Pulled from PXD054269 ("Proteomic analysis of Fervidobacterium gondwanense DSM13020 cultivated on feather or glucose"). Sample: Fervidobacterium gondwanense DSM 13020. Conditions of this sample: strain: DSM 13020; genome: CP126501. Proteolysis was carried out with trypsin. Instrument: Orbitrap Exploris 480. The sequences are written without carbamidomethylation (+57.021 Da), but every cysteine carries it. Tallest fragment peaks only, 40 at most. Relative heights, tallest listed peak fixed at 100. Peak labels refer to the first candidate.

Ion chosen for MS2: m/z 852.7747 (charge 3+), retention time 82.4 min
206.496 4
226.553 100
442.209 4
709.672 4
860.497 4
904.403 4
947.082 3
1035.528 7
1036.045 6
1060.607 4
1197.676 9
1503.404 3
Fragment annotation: y8 = 860.497, y10 = 1060.607, y11 = 1197.676, y20^2 = 1035.528
Call: GPNFAPVSACATSVHSIAIGSMLIR
Posterior probability: 60%
Other candidates: none